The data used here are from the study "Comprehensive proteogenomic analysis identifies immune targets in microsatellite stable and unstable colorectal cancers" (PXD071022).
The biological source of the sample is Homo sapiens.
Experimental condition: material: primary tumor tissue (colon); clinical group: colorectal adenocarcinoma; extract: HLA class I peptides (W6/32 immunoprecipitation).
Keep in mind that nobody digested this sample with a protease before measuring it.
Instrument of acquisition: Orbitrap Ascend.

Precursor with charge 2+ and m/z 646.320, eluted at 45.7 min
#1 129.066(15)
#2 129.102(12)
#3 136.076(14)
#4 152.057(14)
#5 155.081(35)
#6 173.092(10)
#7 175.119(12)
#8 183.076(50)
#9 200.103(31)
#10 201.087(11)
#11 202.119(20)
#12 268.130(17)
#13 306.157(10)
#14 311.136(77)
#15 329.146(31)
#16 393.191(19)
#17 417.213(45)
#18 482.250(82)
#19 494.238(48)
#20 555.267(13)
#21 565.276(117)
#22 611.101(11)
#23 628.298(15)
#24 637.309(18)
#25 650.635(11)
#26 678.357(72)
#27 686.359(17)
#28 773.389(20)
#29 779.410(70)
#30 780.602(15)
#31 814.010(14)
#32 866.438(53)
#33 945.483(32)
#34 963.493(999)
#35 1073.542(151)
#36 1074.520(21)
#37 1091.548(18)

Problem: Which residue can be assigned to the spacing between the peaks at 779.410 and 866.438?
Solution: The observed gap, 87.028, agrees with the residue mass of serine (S), 87.032.

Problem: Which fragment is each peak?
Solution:
173.092 → a2
175.119 → y1
183.076 → b2-H2O
200.103 → int. AQ
201.087 → b2
306.157 → y2
311.136 → b3-H2O
329.146 → b3
393.191 → y3
482.250 → y9^2+
494.238 → y4
565.276 → y5
637.309 → precursor-H2O^2+
678.357 → y6
779.410 → y7
866.438 → y8
945.483 → y9-H2O
963.493 → y9
1073.542 → y10-H2O
1074.520 → y10-NH3
1091.548 → y10

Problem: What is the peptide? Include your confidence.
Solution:
* EAQPSTIATSMR	99%

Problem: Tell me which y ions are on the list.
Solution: y1, y2, y3, y4, y5, y6, y7, y8, y9 and y10.

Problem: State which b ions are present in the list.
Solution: b2 and b3.

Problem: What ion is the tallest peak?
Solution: m/z 963.493 corresponds to y9, i.e. the last 9 residues (PSTIATSMR), charge 1+.